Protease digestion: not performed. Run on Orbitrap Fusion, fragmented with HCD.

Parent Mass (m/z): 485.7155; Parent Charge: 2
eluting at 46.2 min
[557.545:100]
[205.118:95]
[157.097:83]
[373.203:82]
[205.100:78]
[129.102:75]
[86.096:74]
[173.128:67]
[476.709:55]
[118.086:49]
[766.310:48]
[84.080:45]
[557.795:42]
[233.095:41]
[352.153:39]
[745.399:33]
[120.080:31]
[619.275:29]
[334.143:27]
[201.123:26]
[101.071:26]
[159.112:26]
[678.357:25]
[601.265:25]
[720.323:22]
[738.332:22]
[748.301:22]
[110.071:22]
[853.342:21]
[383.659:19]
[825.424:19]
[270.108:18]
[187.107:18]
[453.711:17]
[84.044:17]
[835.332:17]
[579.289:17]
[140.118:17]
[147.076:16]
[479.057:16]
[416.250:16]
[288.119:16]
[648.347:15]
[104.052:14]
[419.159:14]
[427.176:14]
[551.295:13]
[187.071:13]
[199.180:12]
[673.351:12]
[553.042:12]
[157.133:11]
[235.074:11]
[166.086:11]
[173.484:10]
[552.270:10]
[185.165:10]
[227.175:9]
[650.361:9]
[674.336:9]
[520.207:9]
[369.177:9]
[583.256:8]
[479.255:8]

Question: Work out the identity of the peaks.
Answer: 118.09 is y(1); 205.12 is y(2); 352.15 is y(3); 552.27 is y(5); 738.33 is y(7); 233.10 is b(2); 419.16 is b(4); 520.21 is b(5); 619.28 is b(6); 766.31 is b(7); 853.34 is b(8); 187.11 is y(2)-H2O; 334.14 is y(3)-H2O; 674.34 is y(7)-CH4SO; 720.32 is y(7)-H2O; 601.27 is b(6)-H2O; 748.30 is b(7)-H2O; 835.33 is b(8)-H2O; 205.10 is a(2); 476.71 is prec-H2O²⁺; 270.11 is internal GET-H2O; 288.12 is internal GET; 84.04 is immonium E-H2O; 104.05 is immonium M

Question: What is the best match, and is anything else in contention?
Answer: TMGETVM[Oxidation]SV 0.99

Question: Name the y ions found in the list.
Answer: y1, y2, y3, y5 and y7.